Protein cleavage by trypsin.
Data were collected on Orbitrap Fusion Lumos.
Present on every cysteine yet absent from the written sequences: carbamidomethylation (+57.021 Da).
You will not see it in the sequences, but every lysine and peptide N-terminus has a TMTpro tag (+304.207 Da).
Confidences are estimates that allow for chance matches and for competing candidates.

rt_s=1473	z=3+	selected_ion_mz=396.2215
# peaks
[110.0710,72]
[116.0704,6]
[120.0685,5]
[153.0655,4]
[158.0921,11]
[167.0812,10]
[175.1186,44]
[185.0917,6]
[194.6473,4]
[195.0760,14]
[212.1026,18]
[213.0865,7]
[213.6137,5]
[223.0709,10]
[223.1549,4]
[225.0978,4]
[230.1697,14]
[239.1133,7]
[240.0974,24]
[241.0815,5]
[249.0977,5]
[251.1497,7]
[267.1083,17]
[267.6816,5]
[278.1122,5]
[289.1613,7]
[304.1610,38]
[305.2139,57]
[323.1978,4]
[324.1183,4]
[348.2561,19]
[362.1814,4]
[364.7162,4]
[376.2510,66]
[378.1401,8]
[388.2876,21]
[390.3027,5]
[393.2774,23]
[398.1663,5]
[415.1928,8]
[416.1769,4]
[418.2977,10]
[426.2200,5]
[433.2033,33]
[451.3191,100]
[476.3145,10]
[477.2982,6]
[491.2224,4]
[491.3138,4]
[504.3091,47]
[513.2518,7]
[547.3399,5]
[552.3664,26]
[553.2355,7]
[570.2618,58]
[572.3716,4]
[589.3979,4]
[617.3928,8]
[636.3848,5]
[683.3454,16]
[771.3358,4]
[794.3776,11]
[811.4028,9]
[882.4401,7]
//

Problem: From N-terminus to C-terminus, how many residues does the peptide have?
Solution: Number of residues: 7.

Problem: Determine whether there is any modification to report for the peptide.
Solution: No.

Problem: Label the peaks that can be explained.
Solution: {"175.1186": "y1", "304.1610": "y2", "433.2033": "y3", "570.2618": "y4", "683.3454": "y5", "811.4028": "y6", "376.2510": "b1", "504.3091": "b2", "617.3928": "b3", "158.0921": "y1-NH3", "415.1928": "y3-H2O", "416.1769": "y3-NH3", "553.2355": "y4-NH3", "794.3776": "y6-NH3", "348.2561": "a1", "476.3145": "a2", "589.3979": "a3", "223.1549": "int(LH-CO)", "239.1133": "int(HE-CO)", "249.0977": "int(HE-H2O)", "251.1497": "int(LH)", "267.1083": "int(HE)", "110.0710": "imm(H)", "305.2139": "whole tag"}

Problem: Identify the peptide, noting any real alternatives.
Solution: AQLHEER (confident)

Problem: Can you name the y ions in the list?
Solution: y1, y2, y3, y4, y5 and y6.